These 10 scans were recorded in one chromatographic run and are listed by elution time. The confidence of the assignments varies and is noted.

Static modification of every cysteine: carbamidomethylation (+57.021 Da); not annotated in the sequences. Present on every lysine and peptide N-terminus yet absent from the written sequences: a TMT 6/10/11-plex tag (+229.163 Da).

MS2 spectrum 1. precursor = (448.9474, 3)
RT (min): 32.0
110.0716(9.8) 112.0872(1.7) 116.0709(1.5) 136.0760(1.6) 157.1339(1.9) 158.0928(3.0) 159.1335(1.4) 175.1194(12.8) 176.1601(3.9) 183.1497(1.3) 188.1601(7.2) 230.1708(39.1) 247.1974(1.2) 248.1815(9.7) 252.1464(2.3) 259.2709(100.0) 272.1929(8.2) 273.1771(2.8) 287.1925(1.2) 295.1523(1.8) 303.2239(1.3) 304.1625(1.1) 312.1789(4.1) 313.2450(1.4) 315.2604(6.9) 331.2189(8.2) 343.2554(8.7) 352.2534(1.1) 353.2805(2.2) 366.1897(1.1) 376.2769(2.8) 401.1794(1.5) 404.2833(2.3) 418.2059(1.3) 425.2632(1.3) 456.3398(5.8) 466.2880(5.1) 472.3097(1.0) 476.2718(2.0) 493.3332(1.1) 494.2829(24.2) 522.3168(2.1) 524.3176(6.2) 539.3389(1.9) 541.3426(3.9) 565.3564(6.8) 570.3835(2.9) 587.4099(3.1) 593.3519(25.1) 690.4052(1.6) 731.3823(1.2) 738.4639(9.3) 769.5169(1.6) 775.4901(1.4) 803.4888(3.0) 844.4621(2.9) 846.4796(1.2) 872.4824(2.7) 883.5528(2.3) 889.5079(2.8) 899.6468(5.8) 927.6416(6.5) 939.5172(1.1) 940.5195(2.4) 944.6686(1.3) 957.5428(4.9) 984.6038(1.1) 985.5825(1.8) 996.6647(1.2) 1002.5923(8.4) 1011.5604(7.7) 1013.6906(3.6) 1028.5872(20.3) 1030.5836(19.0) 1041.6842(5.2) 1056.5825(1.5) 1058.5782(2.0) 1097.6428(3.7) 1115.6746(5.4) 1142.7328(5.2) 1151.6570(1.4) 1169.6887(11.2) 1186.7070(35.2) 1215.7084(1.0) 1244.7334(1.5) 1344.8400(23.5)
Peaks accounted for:
175.1194: y1
304.1625: y2
418.2059: y3
889.5079: y5
1002.5923: y6
343.2554: b1
456.3398: b2
570.3835: b3
927.6416: b4
1041.6842: b5
158.0928: y1-NH3
401.1794: y3-NH3
872.4824: y5-NH3
315.2604: a1
899.6468: a4
1013.6906: a5
1344.8400: prec
112.0872: imm(R-NH3)
230.1708: whole tag
Possible identities:
1. ILNKNER [90%]
Theoretical neutral mass: 1343.8291 Da | Precursor error: -6.5 ppm | Protein match: Large ribosomal subunit assembly factor BipA (bipA, O07631) | Position in protein: 593-599 | Protein's organism: Bacillus subtilis

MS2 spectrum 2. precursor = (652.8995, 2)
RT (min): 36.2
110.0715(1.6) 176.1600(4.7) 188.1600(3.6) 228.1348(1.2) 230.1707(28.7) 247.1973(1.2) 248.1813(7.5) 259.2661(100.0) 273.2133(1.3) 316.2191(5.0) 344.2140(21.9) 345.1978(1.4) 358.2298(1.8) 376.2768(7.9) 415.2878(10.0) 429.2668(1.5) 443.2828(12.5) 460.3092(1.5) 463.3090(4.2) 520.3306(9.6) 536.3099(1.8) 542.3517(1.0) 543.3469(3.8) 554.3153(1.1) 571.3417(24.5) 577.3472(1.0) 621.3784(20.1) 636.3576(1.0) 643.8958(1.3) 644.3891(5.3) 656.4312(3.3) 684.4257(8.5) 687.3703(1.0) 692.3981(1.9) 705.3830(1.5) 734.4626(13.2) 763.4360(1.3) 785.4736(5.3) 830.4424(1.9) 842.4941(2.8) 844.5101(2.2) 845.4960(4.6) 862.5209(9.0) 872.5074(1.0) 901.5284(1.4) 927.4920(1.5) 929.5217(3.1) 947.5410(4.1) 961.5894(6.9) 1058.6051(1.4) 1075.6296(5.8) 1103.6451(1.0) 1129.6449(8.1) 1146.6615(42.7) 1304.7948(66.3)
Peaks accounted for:
376.2768: y1
463.3090: y2
520.3306: y3
621.3784: y4
734.4626: y5
862.5209: y6
961.5894: y7
344.2140: b1
443.2828: b2
571.3417: b3
684.4257: b4
785.4736: b5
842.4941: b6
929.5217: b7
844.5101: y6-H2O
845.4960: y6-NH3
554.3153: b3-NH3
316.2191: a1
415.2878: a2
543.3469: a3
656.4312: a4
901.5284: a7
643.8958: prec-H2O^2
644.3891: prec-NH3^2
1304.7948: prec
230.1707: whole tag
Possible identities:
1. NVQITGSK [99%]
Theoretical neutral mass: 1303.7865 Da | Precursor error: -1.6 ppm | Protein match: CdaA regulatory protein CdaR (cdaR, O34659) | Position in protein: 170-177 | Protein's organism: Bacillus subtilis

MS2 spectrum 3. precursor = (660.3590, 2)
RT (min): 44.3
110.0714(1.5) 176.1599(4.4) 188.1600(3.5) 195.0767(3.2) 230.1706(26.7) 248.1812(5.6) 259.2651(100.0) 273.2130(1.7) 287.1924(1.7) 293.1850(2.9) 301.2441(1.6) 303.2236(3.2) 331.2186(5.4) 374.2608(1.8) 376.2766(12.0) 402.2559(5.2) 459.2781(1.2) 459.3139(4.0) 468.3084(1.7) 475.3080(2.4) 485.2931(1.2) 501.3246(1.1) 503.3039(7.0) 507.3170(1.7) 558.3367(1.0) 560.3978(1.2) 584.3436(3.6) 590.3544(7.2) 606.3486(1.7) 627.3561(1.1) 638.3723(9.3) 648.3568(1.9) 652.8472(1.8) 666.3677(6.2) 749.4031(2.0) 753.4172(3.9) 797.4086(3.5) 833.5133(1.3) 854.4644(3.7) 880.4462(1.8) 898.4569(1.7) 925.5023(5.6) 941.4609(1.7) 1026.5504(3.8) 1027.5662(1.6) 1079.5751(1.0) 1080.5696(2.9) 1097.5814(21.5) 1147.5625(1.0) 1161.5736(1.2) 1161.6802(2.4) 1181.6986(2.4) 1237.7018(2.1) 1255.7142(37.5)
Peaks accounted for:
376.2766: y1
507.3170: y2
331.2186: b1
402.2559: b2
503.3039: b3
666.3677: b4
590.3544: y3-CH4SO
753.4172: y4-CH4SO
854.4644: y5-CH4SO
925.5023: y6-CH4SO
485.2931: b3-H2O
648.3568: b4-H2O
749.4031: b5-CH4SO
880.4462: b6-CH4SO
303.2236: a1
374.2608: a2
475.3080: a3
638.3723: a4
230.1706: whole tag
Possible identities:
1. TATYM(+15.99)MK [60%]
2. TATYMM(+15.99)K [25%]
Protein match: Spore coat protein F-like protein YhcQ (yhcQ, P54601) | Position in protein: 90-96 | Protein's organism: Bacillus subtilis

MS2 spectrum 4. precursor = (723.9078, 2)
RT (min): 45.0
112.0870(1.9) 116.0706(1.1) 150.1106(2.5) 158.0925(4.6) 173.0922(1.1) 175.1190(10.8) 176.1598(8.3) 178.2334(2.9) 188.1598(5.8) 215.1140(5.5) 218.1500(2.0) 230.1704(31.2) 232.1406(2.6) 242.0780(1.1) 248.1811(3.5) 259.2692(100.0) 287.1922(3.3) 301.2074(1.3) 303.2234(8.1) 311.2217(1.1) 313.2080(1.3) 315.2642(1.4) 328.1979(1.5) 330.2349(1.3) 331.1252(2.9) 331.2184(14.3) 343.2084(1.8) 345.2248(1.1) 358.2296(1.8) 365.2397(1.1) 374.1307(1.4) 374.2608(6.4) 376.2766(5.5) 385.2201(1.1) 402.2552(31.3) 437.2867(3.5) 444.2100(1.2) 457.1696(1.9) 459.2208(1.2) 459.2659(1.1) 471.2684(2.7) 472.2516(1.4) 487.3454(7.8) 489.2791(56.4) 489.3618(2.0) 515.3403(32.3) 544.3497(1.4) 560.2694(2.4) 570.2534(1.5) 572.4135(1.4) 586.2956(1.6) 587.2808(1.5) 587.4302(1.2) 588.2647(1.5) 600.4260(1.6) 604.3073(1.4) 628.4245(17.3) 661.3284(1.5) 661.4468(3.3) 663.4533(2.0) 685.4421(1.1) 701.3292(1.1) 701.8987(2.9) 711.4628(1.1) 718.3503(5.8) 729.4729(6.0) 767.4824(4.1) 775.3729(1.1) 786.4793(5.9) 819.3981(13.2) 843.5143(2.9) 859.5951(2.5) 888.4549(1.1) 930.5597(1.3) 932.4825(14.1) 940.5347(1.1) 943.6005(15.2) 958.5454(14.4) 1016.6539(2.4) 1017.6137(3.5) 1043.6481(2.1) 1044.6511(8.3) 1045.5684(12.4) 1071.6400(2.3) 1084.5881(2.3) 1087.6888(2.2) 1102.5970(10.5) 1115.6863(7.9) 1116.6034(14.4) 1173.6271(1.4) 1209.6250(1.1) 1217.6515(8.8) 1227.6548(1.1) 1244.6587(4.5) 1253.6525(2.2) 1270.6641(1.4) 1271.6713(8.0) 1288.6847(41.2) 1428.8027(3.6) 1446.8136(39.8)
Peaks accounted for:
175.1190: y1
232.1406: y2
345.2248: y3
489.2791: y5
604.3073: y6
661.3284: y7
718.3503: y8
819.3981: y9
932.4825: y10
1116.6034: y12
331.2184: b1
402.2552: b2
515.3403: b3
628.4245: b4
729.4729: b5
843.5143: b7
958.5454: b8
1045.5684: b9
1102.5970: b10
158.0925: y1-NH3
215.1140: y2-NH3
328.1979: y3-NH3
385.2201: y4-NH3
471.2684: y5-H2O
472.2516: y5-NH3
586.2956: y6-H2O
587.2808: y6-NH3
701.3292: y8-NH3
711.4628: b5-H2O
940.5347: b8-H2O
1084.5881: b10-H2O
303.2234: a1
374.2608: a2
487.3454: a3
600.4260: a4
1446.8136: prec
331.1252: TGGD internal
112.0870: imm(R-NH3)
230.1704: whole tag
Possible identities:
1. TAIITGGDSGIGR [99%]
Theoretical neutral mass: 1445.8041 Da | Precursor error: -2.1 ppm | Protein match: Uncharacterized oxidoreductase YhxC (yhxC, P40397) | Position in protein: 43-55 | Protein's organism: Bacillus subtilis

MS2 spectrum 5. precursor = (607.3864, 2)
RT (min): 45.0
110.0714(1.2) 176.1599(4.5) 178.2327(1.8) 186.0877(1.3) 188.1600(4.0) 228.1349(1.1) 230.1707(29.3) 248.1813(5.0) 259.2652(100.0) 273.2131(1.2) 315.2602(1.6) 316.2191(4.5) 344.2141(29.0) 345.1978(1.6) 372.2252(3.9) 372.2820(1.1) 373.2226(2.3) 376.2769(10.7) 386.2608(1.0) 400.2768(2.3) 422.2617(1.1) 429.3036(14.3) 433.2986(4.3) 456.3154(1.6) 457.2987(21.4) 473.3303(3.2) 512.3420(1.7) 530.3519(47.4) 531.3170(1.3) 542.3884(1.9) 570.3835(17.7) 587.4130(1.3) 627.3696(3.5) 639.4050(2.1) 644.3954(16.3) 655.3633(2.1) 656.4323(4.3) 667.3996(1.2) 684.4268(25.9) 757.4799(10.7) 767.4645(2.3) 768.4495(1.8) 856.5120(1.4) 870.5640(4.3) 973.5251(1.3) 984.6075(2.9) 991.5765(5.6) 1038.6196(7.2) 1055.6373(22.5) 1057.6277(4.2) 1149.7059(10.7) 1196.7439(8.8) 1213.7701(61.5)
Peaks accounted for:
376.2769: y1
433.2986: y2
530.3519: y3
644.3954: y4
757.4799: y5
870.5640: y6
344.2141: b1
457.2987: b2
570.3835: b3
684.4268: b4
512.3420: y3-H2O
627.3696: y4-NH3
667.3996: b4-NH3
316.2191: a1
429.3036: a2
542.3884: a3
656.4323: a4
1213.7701: prec
228.1349: LN internal
230.1707: whole tag
Possible identities:
1. NILNPGK [99%]
Theoretical neutral mass: 1212.7596 Da | Precursor error: -1.1 ppm | Protein match: Glycolate oxidase subunit GlcD (glcD, P94535) | Position in protein: 450-456 | Protein's organism: Bacillus subtilis

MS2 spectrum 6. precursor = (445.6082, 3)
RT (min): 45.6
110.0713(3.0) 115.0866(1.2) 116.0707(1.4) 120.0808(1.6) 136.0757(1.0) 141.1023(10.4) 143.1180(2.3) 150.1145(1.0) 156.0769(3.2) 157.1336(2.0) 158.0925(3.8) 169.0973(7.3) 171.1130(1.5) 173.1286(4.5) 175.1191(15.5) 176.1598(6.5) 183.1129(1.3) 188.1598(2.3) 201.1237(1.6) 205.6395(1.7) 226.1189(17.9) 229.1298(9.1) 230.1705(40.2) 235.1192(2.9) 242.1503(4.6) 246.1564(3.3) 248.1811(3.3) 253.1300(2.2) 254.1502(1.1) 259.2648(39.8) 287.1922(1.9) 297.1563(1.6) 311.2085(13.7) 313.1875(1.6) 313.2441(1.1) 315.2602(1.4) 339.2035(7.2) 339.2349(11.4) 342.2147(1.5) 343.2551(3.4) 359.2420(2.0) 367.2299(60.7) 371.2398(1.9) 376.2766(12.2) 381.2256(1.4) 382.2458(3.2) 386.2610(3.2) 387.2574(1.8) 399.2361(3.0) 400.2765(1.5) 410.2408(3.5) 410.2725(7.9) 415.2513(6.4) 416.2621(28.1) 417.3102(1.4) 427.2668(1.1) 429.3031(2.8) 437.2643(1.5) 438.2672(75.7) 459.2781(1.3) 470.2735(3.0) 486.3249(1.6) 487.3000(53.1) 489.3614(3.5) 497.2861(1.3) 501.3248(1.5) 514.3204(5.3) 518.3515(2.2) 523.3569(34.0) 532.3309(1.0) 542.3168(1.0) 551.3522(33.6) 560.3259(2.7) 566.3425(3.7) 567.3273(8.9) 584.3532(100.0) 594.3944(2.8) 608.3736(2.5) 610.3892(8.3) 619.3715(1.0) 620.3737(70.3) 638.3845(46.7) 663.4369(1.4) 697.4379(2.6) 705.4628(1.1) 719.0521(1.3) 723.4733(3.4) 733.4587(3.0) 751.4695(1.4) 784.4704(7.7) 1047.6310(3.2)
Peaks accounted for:
175.1191: y1
246.1564: y2
359.2420: y3
416.2621: y4
487.3000: y5
584.3532: y6
697.4379: y7
784.4704: y8
367.2299: b1
438.2672: b2
551.3522: b3
638.3845: b4
751.4695: b5
158.0925: y1-NH3
229.1298: y2-NH3
342.2147: y3-NH3
399.2361: y4-NH3
470.2735: y5-NH3
567.3273: y6-NH3
620.3737: b4-H2O
733.4587: b5-H2O
339.2349: a1
410.2725: a2
523.3569: a3
610.3892: a4
723.4733: a5
141.1023: PA-CO internal
143.1180: GI-CO internal
169.0973: PA internal
171.1130: GI internal
173.1286: IS-CO internal
183.1129: IS-H2O internal
201.1237: IS internal
226.1189: PAG internal
242.1503: AGI internal
313.1875: AGIA internal
339.2035: IPAG internal
410.2408: PAGIA internal
110.0713: imm(H)
230.1705: whole tag
Possible identities:
1. HAISIPAGIAR [99%]
Theoretical neutral mass: 1333.8033 Da | Precursor error: -0.4 ppm | Protein match: Undecaprenyl phosphate transporter A (uptA, O31823) | Position in protein: 119-129 | Protein's organism: Bacillus subtilis

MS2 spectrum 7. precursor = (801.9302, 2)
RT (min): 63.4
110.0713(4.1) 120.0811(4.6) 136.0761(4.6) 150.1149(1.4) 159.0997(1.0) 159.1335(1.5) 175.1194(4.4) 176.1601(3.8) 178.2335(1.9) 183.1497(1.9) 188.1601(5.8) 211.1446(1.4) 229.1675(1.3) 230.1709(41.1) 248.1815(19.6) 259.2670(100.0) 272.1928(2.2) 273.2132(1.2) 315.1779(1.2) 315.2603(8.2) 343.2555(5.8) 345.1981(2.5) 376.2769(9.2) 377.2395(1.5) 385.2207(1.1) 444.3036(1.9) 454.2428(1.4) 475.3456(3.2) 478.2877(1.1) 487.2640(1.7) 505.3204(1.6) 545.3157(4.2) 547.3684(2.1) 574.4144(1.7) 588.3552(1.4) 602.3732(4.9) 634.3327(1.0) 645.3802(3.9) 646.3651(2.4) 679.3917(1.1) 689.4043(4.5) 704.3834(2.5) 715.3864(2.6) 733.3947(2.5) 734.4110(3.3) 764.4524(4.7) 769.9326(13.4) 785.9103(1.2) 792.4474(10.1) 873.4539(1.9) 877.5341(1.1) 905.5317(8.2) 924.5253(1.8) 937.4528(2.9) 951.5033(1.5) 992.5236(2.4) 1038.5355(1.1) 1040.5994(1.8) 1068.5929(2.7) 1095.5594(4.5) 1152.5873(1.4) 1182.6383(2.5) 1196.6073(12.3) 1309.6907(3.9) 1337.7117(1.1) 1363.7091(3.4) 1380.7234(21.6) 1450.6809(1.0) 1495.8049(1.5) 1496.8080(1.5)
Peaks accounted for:
175.1194: y1
343.2555: b1
444.3036: b2
588.3552: b4
645.3802: b5
792.4474: b6
905.5317: b7
1068.5929: b8
1182.6383: b9
634.3327: y5-CH4SO
951.5033: y8-CH4SO
1038.5355: y9-CH4SO
1095.5594: y10-CH4SO
1196.6073: y11-CH4SO
315.2603: a1
764.4524: a6
877.5341: a7
1040.5994: a8
769.9326: prec-CH4SO^2
120.0811: imm(F)
136.0761: imm(Y)
230.1709: whole tag
Possible identities:
1. ITGSGFLYNM(+15.99)VR [90%]
Theoretical neutral mass: 1601.8439 Da | Precursor error: +1.2 ppm | Protein match: tRNA pseudouridine synthase A (truA, P70973) | Position in protein: 187-198 | Protein's organism: Bacillus subtilis

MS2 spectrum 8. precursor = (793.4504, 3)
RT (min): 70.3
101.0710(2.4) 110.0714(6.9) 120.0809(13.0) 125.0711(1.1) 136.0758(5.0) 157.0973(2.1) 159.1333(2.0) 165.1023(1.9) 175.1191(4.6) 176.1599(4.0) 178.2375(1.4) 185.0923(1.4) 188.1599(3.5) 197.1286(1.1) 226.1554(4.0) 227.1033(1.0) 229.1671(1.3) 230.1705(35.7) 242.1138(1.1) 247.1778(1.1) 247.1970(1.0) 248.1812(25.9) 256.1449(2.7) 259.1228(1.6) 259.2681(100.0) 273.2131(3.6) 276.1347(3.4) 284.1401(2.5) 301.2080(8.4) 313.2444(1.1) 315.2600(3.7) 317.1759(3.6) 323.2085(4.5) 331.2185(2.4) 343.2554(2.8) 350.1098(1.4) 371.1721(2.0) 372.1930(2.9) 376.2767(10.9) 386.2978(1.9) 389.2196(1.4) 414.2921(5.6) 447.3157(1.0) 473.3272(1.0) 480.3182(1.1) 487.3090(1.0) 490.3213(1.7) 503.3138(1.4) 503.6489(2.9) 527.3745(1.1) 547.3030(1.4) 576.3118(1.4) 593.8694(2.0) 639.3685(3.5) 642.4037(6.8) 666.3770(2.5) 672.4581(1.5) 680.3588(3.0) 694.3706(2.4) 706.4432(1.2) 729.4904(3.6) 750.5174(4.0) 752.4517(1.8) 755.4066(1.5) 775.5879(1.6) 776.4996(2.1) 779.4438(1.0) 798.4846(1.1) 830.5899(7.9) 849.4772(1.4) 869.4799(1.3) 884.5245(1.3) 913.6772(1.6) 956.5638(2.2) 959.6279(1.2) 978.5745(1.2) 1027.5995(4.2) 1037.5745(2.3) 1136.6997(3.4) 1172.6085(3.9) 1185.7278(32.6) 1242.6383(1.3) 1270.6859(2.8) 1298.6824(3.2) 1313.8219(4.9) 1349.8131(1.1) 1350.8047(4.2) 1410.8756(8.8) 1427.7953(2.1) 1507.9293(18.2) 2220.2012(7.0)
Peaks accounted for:
175.1191: y1
779.4438: y6
1136.6997: y7
301.2080: b1
414.2921: b2
527.3745: b3
642.4037: b4
884.5245: b6
1242.6383: b9
547.3030: y4-H2O
273.2131: a1
386.2978: a2
101.0710: imm(Q)
136.0758: imm(Y)
230.1705: whole tag
Possible identities:
1. ALIDIENEDKTLYVQR [90%]
Theoretical neutral mass: 2377.3259 Da | Precursor error: +1.5 ppm | Protein match: Iron-sulfur cluster assembly protein SufD (sufD, O32165) | Position in protein: 81-96 | Protein's organism: Bacillus subtilis

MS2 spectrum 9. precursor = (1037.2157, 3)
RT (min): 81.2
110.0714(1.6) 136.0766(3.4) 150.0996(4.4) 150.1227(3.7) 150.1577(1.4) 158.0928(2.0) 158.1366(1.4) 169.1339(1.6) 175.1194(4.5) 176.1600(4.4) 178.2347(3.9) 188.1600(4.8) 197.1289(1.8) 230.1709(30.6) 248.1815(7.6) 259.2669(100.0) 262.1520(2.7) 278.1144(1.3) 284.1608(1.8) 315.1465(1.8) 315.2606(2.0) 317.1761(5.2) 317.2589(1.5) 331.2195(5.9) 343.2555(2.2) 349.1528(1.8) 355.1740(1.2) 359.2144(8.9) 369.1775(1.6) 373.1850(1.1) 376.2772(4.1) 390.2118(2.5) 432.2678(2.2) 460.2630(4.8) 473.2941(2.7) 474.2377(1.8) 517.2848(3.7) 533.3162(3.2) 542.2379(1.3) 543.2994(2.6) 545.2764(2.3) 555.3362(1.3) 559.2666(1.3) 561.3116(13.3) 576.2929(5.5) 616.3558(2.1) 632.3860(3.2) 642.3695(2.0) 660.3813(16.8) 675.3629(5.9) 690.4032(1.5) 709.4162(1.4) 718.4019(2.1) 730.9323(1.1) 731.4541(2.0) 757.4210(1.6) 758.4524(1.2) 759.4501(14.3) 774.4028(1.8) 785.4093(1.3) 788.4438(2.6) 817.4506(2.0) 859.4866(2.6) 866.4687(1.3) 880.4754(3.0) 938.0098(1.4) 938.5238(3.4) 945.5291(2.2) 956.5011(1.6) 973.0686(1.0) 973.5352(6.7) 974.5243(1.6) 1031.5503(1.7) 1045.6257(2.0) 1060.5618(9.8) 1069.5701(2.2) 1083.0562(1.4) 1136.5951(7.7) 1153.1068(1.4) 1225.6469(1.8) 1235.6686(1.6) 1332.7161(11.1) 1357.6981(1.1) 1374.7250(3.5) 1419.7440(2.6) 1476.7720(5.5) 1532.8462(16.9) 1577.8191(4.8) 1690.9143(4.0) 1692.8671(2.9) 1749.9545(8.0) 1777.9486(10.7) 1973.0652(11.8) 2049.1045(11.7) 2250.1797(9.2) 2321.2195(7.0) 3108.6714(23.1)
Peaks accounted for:
175.1194: y1
262.1520: y2
390.2118: y3
576.2929: y4
675.3629: y5
788.4438: y6
859.4866: y7
973.5352: y8
1136.5951: y9
1235.6686: y10
1332.7161: y11
1419.7440: y12
1476.7720: y13
1577.8191: y14
1225.6469: y19^2
359.2144: b1
460.2630: b2
561.3116: b3
660.3813: b4
759.4501: b5
945.5291: b6
1060.5618: b7
709.4162: b8^2
1532.8462: b9
817.4506: b10^2
1690.9143: b11
1777.9486: b12
938.0098: b13^2
158.0928: y1-NH3
373.1850: y3-NH3
559.2666: y4-NH3
956.5011: y8-NH3
543.2994: b3-H2O
642.3695: b4-H2O
880.4754: b12-H2O^2
1153.1068: b17-NH3^2
331.2195: a1
432.2678: a2
533.3162: a3
632.3860: a4
731.4541: a5
1749.9545: a12
1031.5503: prec-NH3^3
169.1339: PV-CO internal
197.1289: PV internal
278.1144: YN internal
284.1608: SPV internal
315.1465: WQ internal
349.1528: YNA internal
473.2941: DK internal
474.2377: PVYN internal
545.2764: PVYNA internal
774.4028: WDKD internal
136.0766: imm(Y)
230.1709: whole tag
Possible identities:
1. ETTVVWDKDTGSPVYNAIVWQSR [99%]
Theoretical neutral mass: 3108.6286 Da | Precursor error: -1.1 ppm | Protein match: Glycerol kinase (glpK, P18157) | Position in protein: 83-105 | Protein's organism: Bacillus subtilis

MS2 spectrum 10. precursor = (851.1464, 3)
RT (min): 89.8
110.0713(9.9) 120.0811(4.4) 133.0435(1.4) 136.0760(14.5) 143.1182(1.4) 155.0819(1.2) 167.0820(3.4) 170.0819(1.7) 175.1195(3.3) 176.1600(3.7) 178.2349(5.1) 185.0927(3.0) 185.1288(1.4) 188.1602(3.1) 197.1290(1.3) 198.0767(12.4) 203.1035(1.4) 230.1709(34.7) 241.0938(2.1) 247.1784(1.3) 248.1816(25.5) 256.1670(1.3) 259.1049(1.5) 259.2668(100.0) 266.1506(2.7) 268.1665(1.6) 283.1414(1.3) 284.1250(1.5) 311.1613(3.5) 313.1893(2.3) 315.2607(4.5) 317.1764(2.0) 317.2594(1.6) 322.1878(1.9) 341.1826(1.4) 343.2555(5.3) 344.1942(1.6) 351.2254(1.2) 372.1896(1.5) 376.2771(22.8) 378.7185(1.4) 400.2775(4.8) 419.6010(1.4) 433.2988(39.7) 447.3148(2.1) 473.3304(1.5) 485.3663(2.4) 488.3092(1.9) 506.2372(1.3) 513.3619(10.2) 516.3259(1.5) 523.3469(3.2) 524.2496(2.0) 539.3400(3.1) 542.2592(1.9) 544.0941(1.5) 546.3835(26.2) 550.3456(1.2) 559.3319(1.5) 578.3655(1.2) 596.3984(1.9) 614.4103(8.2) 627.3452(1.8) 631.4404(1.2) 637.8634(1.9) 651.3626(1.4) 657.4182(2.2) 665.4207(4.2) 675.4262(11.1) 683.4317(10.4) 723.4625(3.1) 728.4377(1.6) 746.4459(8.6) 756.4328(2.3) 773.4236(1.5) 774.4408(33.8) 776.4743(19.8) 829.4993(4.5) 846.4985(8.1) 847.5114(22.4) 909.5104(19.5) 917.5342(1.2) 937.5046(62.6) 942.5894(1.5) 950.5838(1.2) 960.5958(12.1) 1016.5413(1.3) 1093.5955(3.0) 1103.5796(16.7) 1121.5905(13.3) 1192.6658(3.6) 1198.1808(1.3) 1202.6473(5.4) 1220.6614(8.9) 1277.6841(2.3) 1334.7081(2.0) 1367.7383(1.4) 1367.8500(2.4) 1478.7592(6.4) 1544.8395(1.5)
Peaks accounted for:
376.2771: y1
433.2988: y2
546.3835: y3
675.4262: y4
776.4743: y5
847.5114: y6
960.5958: y7
343.2555: b1
400.2775: b2
513.3619: b3
614.4103: b4
774.4408: b5
937.5046: b6
1121.5905: b8
1220.6614: b9
1277.6841: b10
1334.7081: b11
1478.7592: b13
657.4182: y4-H2O
829.4993: y6-H2O
942.5894: y7-H2O
596.3984: b4-H2O
756.4328: b5-H2O
1016.5413: b7-H2O
1103.5796: b8-H2O
1202.6473: b9-H2O
315.2607: a1
485.3663: a3
746.4459: a5
909.5104: a6
1093.5955: a8
1192.6658: a9
167.0820: PS-H2O internal
185.0927: PS internal
185.1288: IA internal
259.1049: GGSG internal
341.1826: PSVG internal
133.0435: imm(C(cam))
136.0760: imm(Y)
230.1709: whole tag
Possible identities:
1. IGITCYPSVGGSGIIATELGK [99%]
Theoretical neutral mass: 2550.4133 Da | Precursor error: +1.6 ppm | Protein match: N-acetyl-alpha-D-glucosaminyl L-malate synthase (bshA, P42982) | Position in protein: 6-26 | Protein's organism: Bacillus subtilis

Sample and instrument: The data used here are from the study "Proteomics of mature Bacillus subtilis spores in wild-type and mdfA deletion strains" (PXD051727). Derived from Bacillus subtilis PY79. Experimental condition: strain: PY79; material: mature spores; extract: high pH reversed-phase peptide fraction; fraction: 6. The protease used was trypsin. Instrument: Orbitrap Fusion.